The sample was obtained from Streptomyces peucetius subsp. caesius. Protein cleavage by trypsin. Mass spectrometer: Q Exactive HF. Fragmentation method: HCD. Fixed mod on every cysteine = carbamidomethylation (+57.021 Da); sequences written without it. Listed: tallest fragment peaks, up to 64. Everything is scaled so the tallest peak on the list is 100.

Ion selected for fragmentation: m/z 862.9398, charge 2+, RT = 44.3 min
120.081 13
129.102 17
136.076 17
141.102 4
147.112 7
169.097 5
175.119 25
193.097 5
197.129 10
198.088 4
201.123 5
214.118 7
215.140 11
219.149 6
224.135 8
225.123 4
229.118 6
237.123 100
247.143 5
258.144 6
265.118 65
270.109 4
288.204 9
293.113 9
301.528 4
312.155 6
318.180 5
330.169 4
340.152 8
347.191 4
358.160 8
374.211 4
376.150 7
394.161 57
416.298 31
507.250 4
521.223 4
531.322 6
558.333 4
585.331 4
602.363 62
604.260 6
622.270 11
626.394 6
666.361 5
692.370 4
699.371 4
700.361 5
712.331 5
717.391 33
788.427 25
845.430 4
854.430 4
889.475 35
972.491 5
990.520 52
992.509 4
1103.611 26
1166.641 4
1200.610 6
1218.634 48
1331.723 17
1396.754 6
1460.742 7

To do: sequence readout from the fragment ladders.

The precursor at m/z 862.9398, charge 2+, has a neutral mass of 1723.865 Da.

For the y series, read from the C-terminus and start from water plus a proton (19.018):
y1 175.119: +156.101 = R
y2 288.204: +113.085 = L/I
y3 416.298: +128.094 = K
y4 531.322: +115.024 = D
y5 602.363: +71.041 = A
y6 717.391: +115.028 = perhaps D
y7 788.427: +71.036 = A
y8 889.475: +101.048 = T
y9 990.520: +101.045 = T
y10 1103.611: +113.091 = L/I
y11 1218.634: +115.023 = D
y12 1331.723: +113.089 = L/I
Whole peptide (MH+) minus the last y ion: 393.15 = an open gap

b ions, from the N-terminus, starting at a proton (1.007):
b2 265.118: +264.111 = maybe T + Y; order not shown
b3 394.161: +129.043 = E
b4 507.250: +113.089 = L/I
b5 622.270: +115.020 = D

From these steps alone: <gap 264.111>ELDLTTA<gap 115.028>ADKLR. L = Leu or Ile.

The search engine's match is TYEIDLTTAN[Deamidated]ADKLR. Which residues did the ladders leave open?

TY accounts for the 264.111 gap (calc. 264.111).
N[Deamidated] accounts for the 115.028 gap (calc. 115.027).
Its calculated mass is 1723.863 Da, and the precursor gives 1723.865.

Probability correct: 99%
Matched peaks:
175.119 → y1
288.204 → y2
416.298 → y3
531.322 → y4
602.363 → y5
717.391 → y6
788.427 → y7
889.475 → y8
990.520 → y9
1103.611 → y10
1218.634 → y11
1331.723 → y12
666.361 → y12^2
265.118 → b2
394.161 → b3
507.250 → b4
622.270 → b5
585.331 → y5-NH3
699.371 → y6-H2O
700.361 → y6-NH3
1200.610 → y11-H2O
376.150 → b3-H2O
604.260 → b5-H2O
237.123 → a2
854.430 → prec-NH3^2
197.129 → LT-H2O internal
201.123 → ID-CO internal
215.140 → LT internal
229.118 → ID internal
293.113 → YE internal
340.152 → EID-H2O internal
358.160 → EID internal
521.223 → YEID internal
136.076 → Imm-Y